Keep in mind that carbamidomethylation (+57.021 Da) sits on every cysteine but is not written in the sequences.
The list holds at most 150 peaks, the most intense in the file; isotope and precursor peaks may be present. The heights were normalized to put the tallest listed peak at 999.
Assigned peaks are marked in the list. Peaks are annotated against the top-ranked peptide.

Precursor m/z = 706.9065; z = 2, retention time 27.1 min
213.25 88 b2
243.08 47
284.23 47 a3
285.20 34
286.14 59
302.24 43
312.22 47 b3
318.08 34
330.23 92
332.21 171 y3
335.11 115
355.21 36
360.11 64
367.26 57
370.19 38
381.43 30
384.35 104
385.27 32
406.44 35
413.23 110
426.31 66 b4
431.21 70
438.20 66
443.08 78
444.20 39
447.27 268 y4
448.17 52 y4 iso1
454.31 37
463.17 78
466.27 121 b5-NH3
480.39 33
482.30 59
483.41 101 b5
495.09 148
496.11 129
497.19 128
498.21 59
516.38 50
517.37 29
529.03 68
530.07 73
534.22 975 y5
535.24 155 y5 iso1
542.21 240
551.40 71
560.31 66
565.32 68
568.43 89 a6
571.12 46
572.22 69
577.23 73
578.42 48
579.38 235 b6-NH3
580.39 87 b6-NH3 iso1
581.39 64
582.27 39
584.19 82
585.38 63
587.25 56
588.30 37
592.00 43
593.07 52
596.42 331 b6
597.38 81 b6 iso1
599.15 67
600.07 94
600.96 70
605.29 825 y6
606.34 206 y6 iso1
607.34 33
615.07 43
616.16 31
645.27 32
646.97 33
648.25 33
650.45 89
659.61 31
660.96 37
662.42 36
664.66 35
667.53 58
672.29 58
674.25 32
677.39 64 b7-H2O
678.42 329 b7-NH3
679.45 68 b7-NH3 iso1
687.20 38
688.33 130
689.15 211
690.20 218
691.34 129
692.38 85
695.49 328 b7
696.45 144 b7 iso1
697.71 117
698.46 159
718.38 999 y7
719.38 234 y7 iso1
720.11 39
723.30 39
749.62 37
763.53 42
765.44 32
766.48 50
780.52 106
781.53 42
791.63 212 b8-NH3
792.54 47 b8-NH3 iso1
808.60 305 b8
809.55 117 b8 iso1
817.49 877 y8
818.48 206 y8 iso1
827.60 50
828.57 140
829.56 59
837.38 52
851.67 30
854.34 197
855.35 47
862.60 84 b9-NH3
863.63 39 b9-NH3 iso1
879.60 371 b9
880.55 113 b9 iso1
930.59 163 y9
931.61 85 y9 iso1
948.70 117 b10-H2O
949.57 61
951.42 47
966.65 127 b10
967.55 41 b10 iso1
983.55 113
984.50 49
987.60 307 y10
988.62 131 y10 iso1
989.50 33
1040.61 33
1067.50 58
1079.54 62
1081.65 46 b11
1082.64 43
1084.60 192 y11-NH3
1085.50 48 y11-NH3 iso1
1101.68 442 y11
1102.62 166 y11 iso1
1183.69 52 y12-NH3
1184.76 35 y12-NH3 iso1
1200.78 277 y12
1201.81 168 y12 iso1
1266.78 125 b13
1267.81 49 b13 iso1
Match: VIVNGLVLASDGQK
Estimated confidence: 0.99
Modifications: none; Elemental formula: C62H109N17O20; Error: -3.6 ppm; Explained intensity: 63%; Bonds covered: 11 of 13; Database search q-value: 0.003; Precursor neutral mass: 1411.798 Da; Termini: one end was not made by the enzyme

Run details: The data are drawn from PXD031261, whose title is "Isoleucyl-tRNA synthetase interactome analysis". Species sampled: Homo sapiens. Sample conditions: strain: HEK293T; material: cells; extract: anti-Flag affinity purification eluate, in-gel tryptic digest. For digestion, trypsin was used. These are CID spectra acquired on Orbitrap Fusion Lumos. Fragments were measured at unit resolution, so match them within 0.5 m/z.